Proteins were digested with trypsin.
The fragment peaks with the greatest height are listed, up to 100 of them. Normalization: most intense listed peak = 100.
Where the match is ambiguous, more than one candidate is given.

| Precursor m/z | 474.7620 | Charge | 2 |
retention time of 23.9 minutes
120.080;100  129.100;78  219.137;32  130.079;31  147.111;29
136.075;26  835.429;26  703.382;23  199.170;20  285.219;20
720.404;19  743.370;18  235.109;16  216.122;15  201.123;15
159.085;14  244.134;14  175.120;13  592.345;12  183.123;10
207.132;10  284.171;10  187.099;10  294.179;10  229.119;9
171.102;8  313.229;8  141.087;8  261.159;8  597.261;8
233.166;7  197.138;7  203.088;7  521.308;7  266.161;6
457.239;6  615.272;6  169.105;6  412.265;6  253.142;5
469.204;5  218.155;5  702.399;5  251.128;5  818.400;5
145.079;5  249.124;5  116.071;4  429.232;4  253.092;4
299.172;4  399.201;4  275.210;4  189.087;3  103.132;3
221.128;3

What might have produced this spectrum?
LDQANLFK (prob. 0.99)

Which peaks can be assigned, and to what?
Imm-F = 120.08, y1 = 147.11, a2 = 201.12, b2 = 229.12, y4++ = 261.16, y2 = 294.18, internal-ANL = 299.17, y4 = 521.31, y5 = 592.35, y6-NH3 = 703.38, y6 = 720.40, y7-NH3 = 818.40, y7 = 835.43

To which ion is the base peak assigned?
At m/z 120.080 the ion is Imm-F, which denotes the immonium ion of phenylalanine.

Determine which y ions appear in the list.
y1, y2, y4, y5, y6 and y7.